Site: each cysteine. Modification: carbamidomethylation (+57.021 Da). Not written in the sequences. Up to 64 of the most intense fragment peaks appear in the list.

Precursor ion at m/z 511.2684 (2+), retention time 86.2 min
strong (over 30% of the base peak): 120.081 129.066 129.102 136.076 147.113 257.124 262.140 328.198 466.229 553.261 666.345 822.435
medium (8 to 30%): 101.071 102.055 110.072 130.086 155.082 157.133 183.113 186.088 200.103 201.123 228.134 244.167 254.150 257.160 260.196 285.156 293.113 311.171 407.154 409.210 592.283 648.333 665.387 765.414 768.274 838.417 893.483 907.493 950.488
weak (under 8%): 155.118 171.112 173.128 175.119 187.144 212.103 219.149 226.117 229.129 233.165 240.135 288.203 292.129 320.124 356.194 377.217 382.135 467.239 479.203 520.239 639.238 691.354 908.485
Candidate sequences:
* AGAGVLSGFDK (prob. 99%)
Molecular formula: C45H72N12O15 | Precursor error: -1.7 ppm | Explained intensity: 69% | Cleavages seen: 10 of 10 | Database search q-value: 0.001 | Measured neutral mass: 1020.522 Da
Fragment assignments: [(101.071, "a(2)+"), (120.081, "immonium F"), (129.066, "b(2)+"), (129.102, "y(1)-H2O+"), (130.086, "y(1)-NH3+"), (147.113, "y(1)+"), (173.128, "int(LS-CO)"), (183.113, "int(LS-H2O)"), (186.088, "int(GAG)"), (200.103, "b(3)+"), (201.123, "int(LS)"), (228.134, "int(AGV)"), (229.129, "a(4)+"), (257.124, "b(4)+"), (262.140, "y(2)+"), (285.156, "int(GAGV)"), (292.129, "int(SGF)"), (320.124, "int(GFD)"), (328.198, "a(5)+"), (356.194, "b(5)+"), (407.154, "int(SGFD)"), (409.210, "y(3)+"), (466.229, "y(4)+"), (467.239, "y(10)-NH3++"), (553.261, "y(5)+"), (648.333, "y(6)-H2O+"), (666.345, "y(6)+"), (765.414, "y(7)+"), (822.435, "y(8)+"), (950.488, "y(10)+")]

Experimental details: The specimen is from Dreissena rostriformis bugensis. Conditions of this sample: material: digestive gland. The enzyme used for digestion was trypsin. Mass spectrometer: Q Exactive HF-X.